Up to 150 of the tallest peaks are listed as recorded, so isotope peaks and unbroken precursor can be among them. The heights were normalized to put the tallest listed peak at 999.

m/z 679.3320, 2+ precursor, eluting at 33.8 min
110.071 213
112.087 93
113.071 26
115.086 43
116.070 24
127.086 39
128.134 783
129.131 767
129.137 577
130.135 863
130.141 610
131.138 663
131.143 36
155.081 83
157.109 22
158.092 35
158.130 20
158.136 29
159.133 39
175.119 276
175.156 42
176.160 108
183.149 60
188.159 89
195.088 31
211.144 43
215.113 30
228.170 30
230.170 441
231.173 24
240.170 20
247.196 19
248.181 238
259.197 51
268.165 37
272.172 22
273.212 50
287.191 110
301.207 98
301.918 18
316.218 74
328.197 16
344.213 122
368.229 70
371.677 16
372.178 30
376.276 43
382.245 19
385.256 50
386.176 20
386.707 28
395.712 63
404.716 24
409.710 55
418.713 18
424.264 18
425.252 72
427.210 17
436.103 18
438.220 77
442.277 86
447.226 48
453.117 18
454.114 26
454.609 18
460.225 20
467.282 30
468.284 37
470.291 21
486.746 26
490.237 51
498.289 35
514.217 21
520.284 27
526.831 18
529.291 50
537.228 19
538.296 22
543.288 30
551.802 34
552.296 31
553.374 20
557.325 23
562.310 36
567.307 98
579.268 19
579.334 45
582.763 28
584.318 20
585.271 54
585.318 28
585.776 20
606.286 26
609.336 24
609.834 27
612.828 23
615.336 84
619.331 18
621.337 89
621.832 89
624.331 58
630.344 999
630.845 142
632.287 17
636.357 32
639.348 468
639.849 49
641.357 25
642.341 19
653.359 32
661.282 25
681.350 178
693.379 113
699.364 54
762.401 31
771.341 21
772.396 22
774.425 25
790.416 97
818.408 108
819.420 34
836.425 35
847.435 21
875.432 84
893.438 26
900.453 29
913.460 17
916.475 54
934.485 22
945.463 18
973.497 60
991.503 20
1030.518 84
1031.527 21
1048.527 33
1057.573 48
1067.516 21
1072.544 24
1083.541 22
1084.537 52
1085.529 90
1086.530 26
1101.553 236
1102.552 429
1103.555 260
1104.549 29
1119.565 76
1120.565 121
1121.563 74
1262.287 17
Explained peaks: 630.344 [precursor-H3PO4++], 130.135 [reporter], 128.134 [reporter], 129.131 [reporter], 131.138 [reporter], 130.141 [reporter], 129.137 [reporter], 230.170 [whole tag], 175.119 [y_1], 110.071 [immonium H], 681.350 [b_7-H3PO4], 630.845 [precursor-H3PO4++ isotope], 344.213 [b_2], 693.379 [y_7], 287.191 [b_1], 818.408 [b_8-H3PO4], 567.307 [b_5-H3PO4], 112.087 [immonium R-NH3], 442.277 [y_4], 875.432 [b_9-H3PO4], 155.081 [int(GP)], 438.220 [b_9-H3PO4++], 316.218 [a_2], 425.252 [y_4-NH3], 368.229 [y_3-NH3], 183.149 [int(PL-CO)], 973.497 [y_11-H3PO4], 624.331 [b_6-H3PO4], 409.710 [b_8-H3PO4++], 916.475 [y_10-H3PO4], 259.197 [a_1], 385.256 [y_3], 579.334 [y_5], 211.144 [int(PL)], 127.086 [int(GP-CO)], 268.165 [int(GPL)], 562.310 [y_5-NH3], 131.143 [reporter], 498.289 [b_4], 158.092 [y_1-NH3], 636.357 [y_6], 762.401 [y_8-H3PO4], 195.088 [int(GH)], 543.288 [b_11-H3PO4++], 486.746 [b_10-H3PO4++], 231.173 [whole tag isotope], 157.109 [y_1-H2O], 470.291 [a_4], 424.264 [y_4-H2O], 619.331 [y_6-NH3]
Possible sequences: {"(tmt)-GGPGS(ph)GGHGPLR": 0.99}
Mods: a TMT 6/10/11-plex tag on the N-terminus and phosphorylation on S5
Molecular formula: C51[13C]4H90N18[15N]O19P
Theoretical neutral mass: 1356.6503 Da
Precursor mass error: -0.6 ppm
Explained intensity: 63%
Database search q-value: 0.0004
Source protein: Zinc finger protein 687 (ZNF687, Q8N1G0)
Measured neutral mass: 1356.649 Da
Residues the ladder does not order: P3-G4, P10-L11

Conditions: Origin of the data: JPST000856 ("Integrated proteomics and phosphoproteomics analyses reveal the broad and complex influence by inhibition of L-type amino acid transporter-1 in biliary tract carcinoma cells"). organism=Homo sapiens. Sample conditions: strain: KKU-213; material: biliary tract cancer cells; extract: IMAC phosphopeptide enrichment. Digestion of the proteins employed trypsin. The spectra were recorded on Q Exactive.